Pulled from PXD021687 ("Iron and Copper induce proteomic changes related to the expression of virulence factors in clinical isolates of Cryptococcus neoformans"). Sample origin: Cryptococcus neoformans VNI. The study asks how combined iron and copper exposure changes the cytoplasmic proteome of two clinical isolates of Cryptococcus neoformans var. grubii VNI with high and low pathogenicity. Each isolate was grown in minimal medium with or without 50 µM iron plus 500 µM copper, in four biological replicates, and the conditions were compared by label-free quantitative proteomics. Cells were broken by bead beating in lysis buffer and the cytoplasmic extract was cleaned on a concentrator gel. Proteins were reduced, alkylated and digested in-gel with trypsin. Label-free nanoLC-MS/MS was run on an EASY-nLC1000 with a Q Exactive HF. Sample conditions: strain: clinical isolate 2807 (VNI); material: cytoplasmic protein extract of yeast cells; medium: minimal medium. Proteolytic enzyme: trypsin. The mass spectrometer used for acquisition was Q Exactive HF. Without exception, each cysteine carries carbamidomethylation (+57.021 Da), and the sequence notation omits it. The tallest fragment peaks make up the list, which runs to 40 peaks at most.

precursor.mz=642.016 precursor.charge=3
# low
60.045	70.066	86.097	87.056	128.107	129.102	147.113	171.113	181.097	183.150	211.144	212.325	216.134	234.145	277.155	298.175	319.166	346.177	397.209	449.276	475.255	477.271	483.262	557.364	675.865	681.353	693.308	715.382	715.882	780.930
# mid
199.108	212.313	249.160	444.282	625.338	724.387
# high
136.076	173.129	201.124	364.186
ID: SIYLPTPTWGNHIPISK (prob. 0.99)
Formula: C91H138N22O24
Calculated monoisotopic mass: 1923.0254 Da
Share of listed intensity explained: 92%
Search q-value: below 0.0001
Order not fixed by the main ion series: S1-I2, P7-H12, P14-I15
Identified fragments: 147.113: y1, 234.145: y2, 444.282: y4, 557.364: y5, 625.338: y11^2, 675.865: y12^2, 724.387: y13^2, 780.930: y14^2, 201.124: b2, 364.186: b3, 477.271: b4, 129.102: y1-H2O, 216.134: y2-H2O, 715.382: y13-H2O^2, 346.177: b3-H2O, 60.045: a1, 173.129: a2, 449.276: a4, 171.113: internal-PT-CO, 181.097: internal-PT-H2O, 183.150: internal-LP-CO, 199.108: internal-PT, 211.144: internal-LP, 249.160: internal-IY-CO, 277.155: internal-IY, 298.175: internal-PIS, 397.209: internal-PTPT, 475.255: internal-YLPT, 693.308: internal-PTWGNH, 70.066: immonium P, 86.097: immonium L/I, 87.056: immonium N, 136.076: immonium Y, 715.882: y13-H2O^2 13C